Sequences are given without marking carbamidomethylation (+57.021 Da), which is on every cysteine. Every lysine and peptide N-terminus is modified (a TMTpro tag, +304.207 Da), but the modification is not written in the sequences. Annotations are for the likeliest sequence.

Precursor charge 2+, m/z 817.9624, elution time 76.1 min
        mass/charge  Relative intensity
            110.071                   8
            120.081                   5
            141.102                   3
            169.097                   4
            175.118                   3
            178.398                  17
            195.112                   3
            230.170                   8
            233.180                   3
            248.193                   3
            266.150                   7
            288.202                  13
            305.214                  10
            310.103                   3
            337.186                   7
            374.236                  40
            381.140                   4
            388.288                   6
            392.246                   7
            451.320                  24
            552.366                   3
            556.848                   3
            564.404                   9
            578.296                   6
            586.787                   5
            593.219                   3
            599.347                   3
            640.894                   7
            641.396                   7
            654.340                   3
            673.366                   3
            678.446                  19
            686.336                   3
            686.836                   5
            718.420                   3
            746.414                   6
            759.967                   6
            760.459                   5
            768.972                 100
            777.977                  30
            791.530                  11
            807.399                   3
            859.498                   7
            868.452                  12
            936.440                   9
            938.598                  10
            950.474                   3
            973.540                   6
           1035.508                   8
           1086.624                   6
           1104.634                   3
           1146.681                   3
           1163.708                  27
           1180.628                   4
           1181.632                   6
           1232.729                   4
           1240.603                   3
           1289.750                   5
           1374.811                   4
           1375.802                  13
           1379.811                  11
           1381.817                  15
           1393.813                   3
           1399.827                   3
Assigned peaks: 451.320 -> y1, 564.404 -> y2, 678.446 -> y3, 791.530 -> y4, 938.598 -> y5, 1163.708 -> y7, 1146.681 -> y7-NH3, 599.347 -> b3-H3PO4, 746.414 -> b4-H3PO4, 859.498 -> b5-H3PO4, 973.540 -> b6-H3PO4, 1086.624 -> b7-H3PO4, 768.972 -> precursor-H3PO4(2+), 120.081 -> imm(F), 305.214 -> cleaved tag
Candidate: S(+79.97)PQFINLK (high, 99%)
Modifications: phosphorylation on S1
Calculated mass: 1633.9090 Da
Intensity explained: 42%
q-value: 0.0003
Observed mass: 1633.910 Da

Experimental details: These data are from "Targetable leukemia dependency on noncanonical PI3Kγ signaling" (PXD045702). Species sampled: Homo sapiens. The proteins were cleaved with trypsin. The peptide ions were fragmented by HCD; the mass spectrometer was Orbitrap Fusion Lumos.